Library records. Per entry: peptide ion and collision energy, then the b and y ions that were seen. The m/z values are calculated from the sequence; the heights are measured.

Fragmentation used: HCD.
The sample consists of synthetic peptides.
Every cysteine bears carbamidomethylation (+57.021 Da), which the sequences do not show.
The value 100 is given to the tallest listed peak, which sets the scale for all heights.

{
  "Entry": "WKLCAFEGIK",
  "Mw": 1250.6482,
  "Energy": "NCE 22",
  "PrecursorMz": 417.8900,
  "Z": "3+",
  "mz": [147.113,223.634,260.197,294.652,297.168,315.182,317.218,330.170,332.687,403.705,446.261,468.226,469.244,533.292,553.279,588.296,593.329,659.333,664.366,806.402,824.397,937.481,992.466],
  "rel": [13,1,1,4,9,2,20,6,1,4,37,2,7,100,2,3,36,10,16,2,7,4,3],
  "annotation": ["y1","y4++","y2","b4++","y5++","b2","y3","b5++","y6++","b6++","y4","b7++","y8++","y9++","b9++","b4","y5","b5","y6","b6","y7","y8","b8"]
}

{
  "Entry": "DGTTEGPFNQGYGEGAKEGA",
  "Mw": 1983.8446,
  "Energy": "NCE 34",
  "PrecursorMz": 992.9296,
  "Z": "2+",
  "mz": [147.076,173.056,274.103,276.119,375.151,404.214,475.251,504.194,532.273,561.215,661.315,712.826,718.337,741.336,805.336,881.400,919.379,938.421,1066.480,1180.523,1424.644,1481.666],
  "rel": [5,16,34,8,5,100,24,9,72,6,17,23,96,22,6,39,6,80,19,39,25,30],
  "annotation": ["y2","b2","b3","y3","b4","y4","y5","b5","y6","b6","y7","y14++","y8","y15++","b8","y9","b9","y10","y11","y12","y14","y15"]
}

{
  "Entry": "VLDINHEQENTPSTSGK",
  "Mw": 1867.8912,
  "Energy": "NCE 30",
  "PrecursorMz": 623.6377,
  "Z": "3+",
  "mz": [147.113,204.134,213.160,288.653,291.166,328.187,392.214,479.246,576.299,647.307,657.800,677.346,714.821,771.363,791.389,828.877,885.419,920.432,1048.491,1078.516,1177.533],
  "rel": [14,7,27,10,11,13,6,5,58,3,12,12,17,15,11,100,40,9,5,4,5],
  "annotation": ["y1","y2","b2","y6++","y3","b3","y4","y5","y6","b11++","y12++","y7","y13++","y14++","y8","y15++","y16++","y9","y10","b9","y11"]
}

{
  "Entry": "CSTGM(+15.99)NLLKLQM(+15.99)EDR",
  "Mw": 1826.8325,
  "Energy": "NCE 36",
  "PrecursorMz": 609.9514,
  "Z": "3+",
  "mz": [175.119,248.070,290.146,349.118,419.188,468.234,524.776,566.224,581.318,638.340,667.217,694.282,711.858,740.368,790.892,807.367,834.408,935.461,1048.546],
  "rel": [81,43,42,8,20,39,26,20,16,23,7,44,5,19,18,100,5,70,41],
  "annotation": ["y1","b2","y2","b3","y3","y7++","y8++","y4","y9++","y10++","b6","y5","y11++","y12++","y13++","y6","y14++","y7","y8"]
}

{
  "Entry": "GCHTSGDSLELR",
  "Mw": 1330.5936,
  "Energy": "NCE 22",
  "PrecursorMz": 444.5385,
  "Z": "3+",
  "mz": [175.119,265.668,288.203,300.613,309.184,358.127,366.698,401.643,417.246,456.166,458.185,489.249,522.706,530.330,543.198,557.778,600.219,617.362,715.246,732.389,789.410,802.278,915.362],
  "rel": [6,11,26,1,12,15,2,20,100,2,6,1,2,26,2,3,5,16,15,3,2,23,3],
  "annotation": ["y1","y4++","y2","b6++","y5++","b7++","y6++","b8++","y3","b4","b9++","y9++","b10++","y4","b5","y10++","b6","y5","b7","y6","y7","b8","b9"]
}

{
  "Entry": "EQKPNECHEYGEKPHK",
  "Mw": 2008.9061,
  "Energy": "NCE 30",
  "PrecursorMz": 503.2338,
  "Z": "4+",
  "mz": [147.113,191.116,255.163,258.108,284.172,375.521,381.224,428.865,429.727,509.319,509.893,542.244,562.778,584.942,621.941,642.793,695.383,707.314,764.336,812.862,858.447,987.489],
  "rel": [36,9,6,8,17,5,68,20,28,7,6,100,39,54,96,19,19,12,14,15,15,8],
  "annotation": ["y1","y3++","y4++","b2","y2","y9+++","y3","y10+++","y7++","y4","y12+++","y13+++","y9++","y14+++","b15+++","y10++","y6","y11++","y12++","y13++","y7","y8"]
}

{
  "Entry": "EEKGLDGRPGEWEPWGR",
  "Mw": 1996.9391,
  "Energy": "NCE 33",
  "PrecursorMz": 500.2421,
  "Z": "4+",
  "mz": [175.119,232.140,258.140,259.092,328.170,418.220,443.225,444.209,515.273,520.262,557.293,584.783,644.315,663.821,677.823,721.334,742.344,806.387,885.442,1113.511,1168.559],
  "rel": [13,13,34,1,3,27,1,1,100,2,1,10,3,10,8,2,1,2,1,1,1],
  "annotation": ["y1","y2","y4++","b2","b9+++","y3","b8++","b4","y4","b10++","b5","b11++","y5","y11++","b12++","y12++","b13++","y14++","b8","y9","b11"]
}

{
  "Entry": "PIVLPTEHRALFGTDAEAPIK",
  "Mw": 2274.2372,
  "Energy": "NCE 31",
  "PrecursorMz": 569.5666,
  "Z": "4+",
  "mz": [147.113,211.144,260.197,310.213,314.687,357.250,372.217,409.912,422.724,423.297,428.287,458.935,477.942,511.624,522.303,549.967,552.290,557.329,557.822,573.646,581.311,614.364,618.323,628.366,687.898,710.385,716.409,743.393,763.410,824.446,844.441,901.463,924.486,926.981],
  "rel": [55,41,10,29,3,100,6,10,4,17,28,3,5,4,5,13,6,24,5,4,5,16,52,31,5,6,10,33,12,20,8,9,8,18],
  "annotation": ["y1","b2","y2","b3","y6++","y3","b10+++","b11+++","y8++","b4","y4","b12+++","b13+++","b14+++","b9++","b15+++","y15+++","y5","b10++","b16+++","y11++","b11++","y17+++","y6","b12++","b20+++","b13++","y7","y14++","b15++","y8","y9","b17++","y17++"]
}

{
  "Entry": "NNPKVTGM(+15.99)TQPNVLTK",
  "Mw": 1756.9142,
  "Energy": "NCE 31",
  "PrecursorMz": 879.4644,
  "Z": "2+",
  "mz": [147.113,229.093,248.160,326.146,361.245,553.309,649.812,654.357,671.409,699.346,765.421,1087.520,1104.572,1205.620,1304.688],
  "rel": [10,15,31,9,42,44,9,26,71,10,100,13,16,53,26],
  "annotation": ["y1","b2","y2","b3","y3","b5","b12++","b6","y6","b13++","y14++","b10","y10","y11","y12"]
}